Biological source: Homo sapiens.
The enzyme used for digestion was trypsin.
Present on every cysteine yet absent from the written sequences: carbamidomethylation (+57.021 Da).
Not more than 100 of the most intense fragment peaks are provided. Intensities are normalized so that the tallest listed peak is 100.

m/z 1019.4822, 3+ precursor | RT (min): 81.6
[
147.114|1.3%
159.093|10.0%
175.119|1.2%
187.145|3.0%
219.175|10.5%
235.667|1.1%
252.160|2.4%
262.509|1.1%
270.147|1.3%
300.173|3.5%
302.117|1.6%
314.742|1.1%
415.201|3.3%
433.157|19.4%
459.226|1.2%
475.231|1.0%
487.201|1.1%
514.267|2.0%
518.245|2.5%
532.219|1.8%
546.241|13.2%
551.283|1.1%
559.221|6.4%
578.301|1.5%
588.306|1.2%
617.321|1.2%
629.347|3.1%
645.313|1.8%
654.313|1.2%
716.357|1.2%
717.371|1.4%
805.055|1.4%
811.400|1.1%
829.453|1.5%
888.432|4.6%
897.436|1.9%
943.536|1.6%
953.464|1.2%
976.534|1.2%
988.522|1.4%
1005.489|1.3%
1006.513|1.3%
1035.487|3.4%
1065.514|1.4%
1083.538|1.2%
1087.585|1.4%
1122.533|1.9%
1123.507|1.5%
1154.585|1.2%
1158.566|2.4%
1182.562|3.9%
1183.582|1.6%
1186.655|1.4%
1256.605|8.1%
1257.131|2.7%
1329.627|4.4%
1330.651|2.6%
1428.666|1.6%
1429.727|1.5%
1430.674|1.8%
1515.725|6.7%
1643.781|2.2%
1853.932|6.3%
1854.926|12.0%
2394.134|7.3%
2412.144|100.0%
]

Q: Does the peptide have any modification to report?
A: No reportable modification.

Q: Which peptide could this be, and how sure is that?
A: MDWLVPATCEPIQSVFFFSGDKYYR (99%)

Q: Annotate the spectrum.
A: 159.09 -> immonium W | 175.12 -> y1 | 270.15 -> PAT internal | 300.17 -> WL internal | 302.12 -> DW internal | 415.20 -> DWL internal | 433.16 -> b3 | 514.27 -> DWLV internal | 518.25 -> y8 2+ | 546.24 -> b4 | 559.22 -> PATCE internal | 629.35 -> y4 | 645.31 -> b5 | 888.43 -> y7 | 1035.49 -> y8 | 1122.53 -> y18 2+ | 1182.56 -> y9 | 1329.63 -> y10 | 1428.67 -> y11 | 1515.73 -> y12 | 1643.78 -> y13 | 1853.93 -> y15 | 1854.93 -> y15 13C | 2394.13 -> y20-H2O | 2412.14 -> y20

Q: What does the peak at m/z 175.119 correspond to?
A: The m/z 175.119 peak is y1, meaning the last residue (R), charge 1+.

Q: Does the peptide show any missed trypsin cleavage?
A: Number missed: 1, directly after K22.

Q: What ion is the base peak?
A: The ion y20 gives the peak at m/z 2412.144; it corresponds to the last 20 residues (PATCEPIQSVFFFSGDKYYR), charge 1+.

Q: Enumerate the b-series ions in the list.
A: b3, b4 and b5.